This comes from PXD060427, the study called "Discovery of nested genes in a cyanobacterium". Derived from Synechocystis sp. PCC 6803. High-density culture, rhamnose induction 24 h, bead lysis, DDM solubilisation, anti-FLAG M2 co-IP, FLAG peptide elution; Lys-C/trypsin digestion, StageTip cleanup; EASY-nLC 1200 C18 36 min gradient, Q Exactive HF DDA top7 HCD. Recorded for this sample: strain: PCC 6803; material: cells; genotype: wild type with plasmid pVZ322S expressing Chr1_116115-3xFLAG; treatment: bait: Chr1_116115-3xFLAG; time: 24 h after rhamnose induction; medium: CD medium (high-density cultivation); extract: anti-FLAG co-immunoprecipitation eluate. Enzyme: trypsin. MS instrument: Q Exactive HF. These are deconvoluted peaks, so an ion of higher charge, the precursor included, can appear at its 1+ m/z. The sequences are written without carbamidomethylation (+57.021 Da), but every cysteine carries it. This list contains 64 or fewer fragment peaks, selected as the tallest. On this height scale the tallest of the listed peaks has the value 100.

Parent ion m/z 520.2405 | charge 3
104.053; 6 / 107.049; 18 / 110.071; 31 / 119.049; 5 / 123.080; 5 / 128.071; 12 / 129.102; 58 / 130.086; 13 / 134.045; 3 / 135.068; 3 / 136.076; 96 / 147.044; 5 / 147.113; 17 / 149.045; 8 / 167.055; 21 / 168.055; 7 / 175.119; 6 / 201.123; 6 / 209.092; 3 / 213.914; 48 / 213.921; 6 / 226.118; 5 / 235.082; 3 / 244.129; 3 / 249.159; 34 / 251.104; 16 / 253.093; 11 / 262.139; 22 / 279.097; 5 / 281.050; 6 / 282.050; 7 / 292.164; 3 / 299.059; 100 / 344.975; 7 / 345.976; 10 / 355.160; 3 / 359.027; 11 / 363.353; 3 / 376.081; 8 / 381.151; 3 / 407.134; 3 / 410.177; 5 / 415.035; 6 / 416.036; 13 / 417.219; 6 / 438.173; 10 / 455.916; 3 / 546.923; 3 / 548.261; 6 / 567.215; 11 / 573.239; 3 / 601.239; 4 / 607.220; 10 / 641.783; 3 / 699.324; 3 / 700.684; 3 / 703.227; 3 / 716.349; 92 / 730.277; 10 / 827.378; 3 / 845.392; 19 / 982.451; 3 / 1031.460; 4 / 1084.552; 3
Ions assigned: 104.053 imm(M) | 110.071 imm(H) | 136.076 imm(Y) | 175.119 y1 | 249.159 a2 | 381.151 internal NHE | 417.219 y3 | 438.173 internal DANH | 548.261 y4 | 641.783 y11(2+) | 699.324 y6-NH3 | 716.349 y6 | 827.378 y7-H2O | 845.392 y7 | 982.451 y8
Peptide call: IYDANHEPAMQNR, firm, 99%
Chemical formula: C65H99N21O22S; Theoretical neutral mass: 1557.6994 Da; Bonds covered: 7 of 12; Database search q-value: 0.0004; Protein: Slr1273 protein (slr1273, P74185); Location: 85-97; Order not fixed by the main ion series: I1-Y2, D3-N5, P8-A9, Q11-N12